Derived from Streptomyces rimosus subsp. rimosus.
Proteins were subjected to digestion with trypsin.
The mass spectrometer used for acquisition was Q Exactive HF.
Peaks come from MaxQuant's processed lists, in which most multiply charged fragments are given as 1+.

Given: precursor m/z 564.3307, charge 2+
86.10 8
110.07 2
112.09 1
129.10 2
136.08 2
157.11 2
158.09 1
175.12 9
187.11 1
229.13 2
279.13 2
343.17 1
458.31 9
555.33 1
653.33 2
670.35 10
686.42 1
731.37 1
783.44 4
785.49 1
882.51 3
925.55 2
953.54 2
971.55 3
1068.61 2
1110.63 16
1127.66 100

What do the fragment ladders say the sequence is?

The precursor ion at m/z 564.3307 carries charge 2+, so its neutral mass is 1126.647 Da.

Reading from the C-terminal end, the y series starts at water plus a proton (19.018):
y1 175.12: +156.10 = R
y ion 458.31: +283.19 = residues left unassigned
y ion 686.42: +228.11 = maybe D + L/I, or E + V, or M + P; order not shown
y ion 785.49: +99.07 = V
y ion 971.55: +186.06 = maybe W, or A + D, or E + G; order not shown
Going from the last y ion to the whole peptide (MH+): 156.10 = R

b series, N-terminal end first, starting from the mass of a proton (1.007):
b ion 343.17: +342.16 = maybe R + W; order not shown
b ion 555.33: +212.16 = maybe L/I + V; order not shown
b ion 670.35: +115.02 = D
b ion 783.44: +113.09 = L/I
b ion 882.51: +99.07 = V
b ion 953.54: +71.03 = A
Subtracting water and the last b ion from MH+: 156.10 = R

From b 555.33, y 686.42 and the neutral mass: 113.09 = L/I

The steps fix R[186.06 Da]VLDLVAR, where a mass stands for residues that they leave open. Leu and Ile weigh the same, so both are written L.

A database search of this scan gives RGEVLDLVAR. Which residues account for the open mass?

The gap of 186.06 is GE, calculated 186.064.
The peptide's calculated mass is 1126.646 Da.

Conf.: confident
Interpreted peaks: prec 1127.66, b6 670.35, y1 175.12, y4 458.31, immonium L/I 86.10, b7 783.44, y9 971.55, b8 882.51, b6-NH3 653.33, y2-NH3 229.13, b9 953.54, a9 925.55, y1-H2O 157.11, y1-NH3 158.09, immonium R-NH3 112.09, y7 785.49, b3 343.17, b5 555.33, y6 686.42